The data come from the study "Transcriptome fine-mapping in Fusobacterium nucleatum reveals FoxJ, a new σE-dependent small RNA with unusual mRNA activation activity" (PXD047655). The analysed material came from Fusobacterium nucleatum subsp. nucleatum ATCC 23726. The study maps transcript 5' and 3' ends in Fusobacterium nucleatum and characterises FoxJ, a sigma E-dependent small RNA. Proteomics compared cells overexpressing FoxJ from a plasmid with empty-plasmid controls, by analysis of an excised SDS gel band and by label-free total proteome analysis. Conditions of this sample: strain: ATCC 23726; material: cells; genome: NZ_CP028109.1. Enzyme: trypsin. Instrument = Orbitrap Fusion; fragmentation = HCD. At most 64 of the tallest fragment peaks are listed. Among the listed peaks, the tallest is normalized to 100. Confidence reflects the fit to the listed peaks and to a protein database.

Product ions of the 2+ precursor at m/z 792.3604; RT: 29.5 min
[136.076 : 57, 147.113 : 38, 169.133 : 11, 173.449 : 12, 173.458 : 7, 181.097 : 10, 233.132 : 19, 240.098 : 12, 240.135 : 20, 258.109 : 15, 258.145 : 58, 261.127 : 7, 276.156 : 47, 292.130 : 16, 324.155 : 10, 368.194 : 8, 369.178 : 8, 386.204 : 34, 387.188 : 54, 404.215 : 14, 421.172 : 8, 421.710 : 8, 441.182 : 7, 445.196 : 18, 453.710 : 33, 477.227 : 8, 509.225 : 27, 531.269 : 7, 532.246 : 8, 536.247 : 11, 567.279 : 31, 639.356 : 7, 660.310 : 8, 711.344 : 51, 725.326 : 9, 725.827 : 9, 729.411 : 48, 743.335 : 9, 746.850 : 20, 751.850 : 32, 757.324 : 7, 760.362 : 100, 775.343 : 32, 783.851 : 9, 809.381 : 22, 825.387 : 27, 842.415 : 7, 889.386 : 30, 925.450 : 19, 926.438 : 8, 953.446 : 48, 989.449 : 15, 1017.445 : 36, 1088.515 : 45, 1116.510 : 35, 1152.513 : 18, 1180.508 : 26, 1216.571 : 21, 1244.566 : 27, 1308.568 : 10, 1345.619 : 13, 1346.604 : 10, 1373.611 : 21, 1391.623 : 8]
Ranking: {"M(ox)LNREDNQYQEK": "99%"}
Modifications: oxidation on M1; Theoretical neutral mass: 1582.7046 Da; Precursor error: +1.1 ppm; Explained intensity: 70%; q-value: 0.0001; Organism: Fusobacterium nucleatum; Neutral mass: 1582.706 Da; Residues whose order the peaks leave open: M1-L2, N3-R4
Peaks accounted for: 760.362 p-64(2+), 258.145 y2-18, 136.076 immonium Y, 387.188 y3-17, 711.344 b6-64, 953.446 b8-64, 276.156 y2, 147.113 y1, 1017.445 b8, 1116.510 b9-64, 386.204 y3-18, 775.343 b6, 567.279 y4, 889.386 b7, 509.225 b8(2+), 825.387 b7-64, 1244.566 b10-64, 1180.508 b9, 809.381 y6, 1373.611 b11-64, 233.132 a2, 445.196 b7(2+), 1152.513 a9, 292.130 internal-QY, 989.449 a8, 258.109 internal-QE, 404.215 y3, 240.098 internal-QE-18, 1308.568 b10, 783.851 p-17(2+), 421.172 internal-YQE, 660.310 b5, 757.324 b6-18, 261.127 b2, 531.269 b4